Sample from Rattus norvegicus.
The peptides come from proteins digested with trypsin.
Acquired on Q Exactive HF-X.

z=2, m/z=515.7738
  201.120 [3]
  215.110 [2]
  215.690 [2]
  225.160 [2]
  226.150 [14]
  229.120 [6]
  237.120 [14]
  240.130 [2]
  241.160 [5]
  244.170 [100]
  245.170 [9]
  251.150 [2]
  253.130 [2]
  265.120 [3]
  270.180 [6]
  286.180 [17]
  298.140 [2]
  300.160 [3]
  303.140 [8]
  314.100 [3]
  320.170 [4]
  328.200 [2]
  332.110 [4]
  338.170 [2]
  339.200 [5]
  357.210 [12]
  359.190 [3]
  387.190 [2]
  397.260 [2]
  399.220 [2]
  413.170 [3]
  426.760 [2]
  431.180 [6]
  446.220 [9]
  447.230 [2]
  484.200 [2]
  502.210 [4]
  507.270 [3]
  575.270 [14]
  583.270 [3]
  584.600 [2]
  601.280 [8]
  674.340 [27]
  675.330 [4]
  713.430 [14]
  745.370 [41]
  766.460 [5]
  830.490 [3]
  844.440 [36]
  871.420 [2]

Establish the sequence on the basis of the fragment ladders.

The precursor at m/z 515.7738, charge 2+, has a neutral mass of 1029.533 Da.

Reading the y ions from the C-terminus, with water plus a proton (19.018) as the start:
y2 244.170: +225.152 = a gap that may be K + P (this step gives no order)
y3 359.190: +115.020 = D
y4 446.220: +87.030 = S
y5 575.270: +129.050 = E
y6 674.340: +99.070 = V
y7 745.370: +71.030 = A
y8 844.440: +99.070 = V
Going from the last y ion to the whole peptide (MH+): 186.10 = a gap that may be S + V (this step gives no order)

We read the b series from the N-terminus, starting from a proton (1.007):
b? 286.180: +285.173 = unidentified residues
b? 357.210: +71.030 = A

Together the steps give {186.10}VAVESD{225.152}, with each open stretch written as its mass.

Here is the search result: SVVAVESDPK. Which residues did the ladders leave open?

186.10 Da is SV, whose residues add up to 186.100.
225.152 Da is PK, whose residues add up to 225.148.
Total: 1029.534 Da calculated, 1029.533 Da from the precursor.

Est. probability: 99%
Assigned peaks: 229.12 = int. VE | 244.17 = y2 | 270.18 = int. VVA | 286.18 = b3 | 314.10 = int. ESD-H2O | 332.11 = int. ESD | 339.20 = b4-H2O | 357.21 = b4 | 359.19 = y3 | 387.19 = int. AVES | 399.22 = int. VAVE | 431.18 = int. VESD | 446.22 = y4 | 507.27 = precursor-NH3++ | 575.27 = y5 | 674.34 = y6 | 745.37 = y7 | 844.44 = y8